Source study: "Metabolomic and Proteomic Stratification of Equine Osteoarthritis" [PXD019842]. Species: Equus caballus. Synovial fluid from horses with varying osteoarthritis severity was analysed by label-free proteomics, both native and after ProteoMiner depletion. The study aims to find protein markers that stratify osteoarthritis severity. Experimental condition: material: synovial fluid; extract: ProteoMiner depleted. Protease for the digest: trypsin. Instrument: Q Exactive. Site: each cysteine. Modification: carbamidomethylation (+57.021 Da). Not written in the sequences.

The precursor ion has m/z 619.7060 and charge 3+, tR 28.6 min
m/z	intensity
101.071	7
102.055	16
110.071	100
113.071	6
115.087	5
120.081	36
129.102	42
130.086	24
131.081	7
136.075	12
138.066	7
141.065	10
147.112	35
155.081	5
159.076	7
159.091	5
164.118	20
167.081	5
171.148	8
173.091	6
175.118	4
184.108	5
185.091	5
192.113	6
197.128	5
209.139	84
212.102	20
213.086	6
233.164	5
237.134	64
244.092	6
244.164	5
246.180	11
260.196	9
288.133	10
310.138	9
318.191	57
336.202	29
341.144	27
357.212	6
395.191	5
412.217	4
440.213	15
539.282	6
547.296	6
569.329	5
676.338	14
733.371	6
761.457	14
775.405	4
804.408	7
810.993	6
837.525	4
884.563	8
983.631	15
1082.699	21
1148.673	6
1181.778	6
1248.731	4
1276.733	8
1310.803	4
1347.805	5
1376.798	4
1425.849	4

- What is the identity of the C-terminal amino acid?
  The residue is lysine (K).

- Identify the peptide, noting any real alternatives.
  HVVPNEVVVQRLLQVK
Match probability: 99%
Also possible: none

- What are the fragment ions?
    101.071 imm Q
  102.055 imm E
  110.071 imm H
  129.102 y1-H2O
  130.086 y1-NH3
  147.112 y1
  184.108 internal PN-CO
  197.128 internal VP
  209.139 a2
  212.102 internal PN
  237.134 b2
  244.092 internal NE
  244.164 y4²⁺
  246.180 y2
  318.191 b3-H2O
  336.202 b3
  341.144 internal PNE
  357.212 y3-NH3
  440.213 internal VPNE
  539.282 internal PNEVV
  547.296 b5
  676.338 b6
  761.457 y13²⁺
  775.405 b7
  810.993 y14²⁺
  884.563 y7
  983.631 y8
  1082.699 y9
  1310.803 y11